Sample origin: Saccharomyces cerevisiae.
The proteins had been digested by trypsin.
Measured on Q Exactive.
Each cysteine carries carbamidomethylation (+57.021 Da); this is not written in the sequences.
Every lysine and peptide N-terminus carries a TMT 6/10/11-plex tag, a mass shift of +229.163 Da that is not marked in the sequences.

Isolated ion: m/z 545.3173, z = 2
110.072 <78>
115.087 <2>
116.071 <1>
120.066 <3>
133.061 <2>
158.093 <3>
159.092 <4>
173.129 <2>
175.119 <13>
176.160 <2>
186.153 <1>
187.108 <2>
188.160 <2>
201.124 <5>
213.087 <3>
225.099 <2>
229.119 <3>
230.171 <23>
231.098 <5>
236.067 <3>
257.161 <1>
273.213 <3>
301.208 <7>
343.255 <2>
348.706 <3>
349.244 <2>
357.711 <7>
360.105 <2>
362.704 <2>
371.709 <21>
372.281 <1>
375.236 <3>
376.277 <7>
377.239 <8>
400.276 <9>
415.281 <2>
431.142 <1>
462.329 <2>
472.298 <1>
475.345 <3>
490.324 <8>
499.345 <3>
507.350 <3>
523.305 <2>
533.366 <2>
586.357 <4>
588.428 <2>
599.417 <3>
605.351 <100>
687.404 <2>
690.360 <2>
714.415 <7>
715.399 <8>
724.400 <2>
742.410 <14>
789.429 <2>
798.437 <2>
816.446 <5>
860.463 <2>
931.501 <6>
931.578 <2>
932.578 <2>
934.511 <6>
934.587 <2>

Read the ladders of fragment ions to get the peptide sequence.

Precursor m/z 545.3173, charge 2+, neutral mass 1088.620 Da.

y-ion ladder, read starting at the C-terminus, from H2O plus a proton (19.018):
y1 175.119: +156.101 = R
y3 375.236: +200.117 = a mass that would fit L/I + S, or T + V
y5 690.360: +315.124 = a mass that would fit E + W
y6 789.429: +99.069 = V
Subtracting the last y ion from MH+: 300.20 = A with the terminal +229.16

With a proton (1.007) as the starting point, the b ladder from the N-terminus reads:
b1 301.208: +300.201 = A with the terminal +229.16
b2 400.276: +99.068 = V
b3 586.357: +186.081 = W
b4 715.399: +129.042 = E
b5 816.446: +101.047 = T
Last b ion to whole peptide (MH+, less water): 255.17 = a mass that would fit R + V

Between the cleavages of b 816.446 and y 175.119, by the precursor mass: 99.07 = V

Peptide: AVWETVR | calculated mass: 1088.618 Da.

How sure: 0.99
Peak labels:
158.093: y1-NH3
159.092: imm W
175.119: y1
230.171: whole tag
257.161: y2-NH3
273.213: a1
301.208: b1
372.281: a2
375.236: y3
400.276: b2
586.357: b3
687.404: a4
690.360: y5
715.399: b4
789.429: y6
798.437: b5-H2O
816.446: b5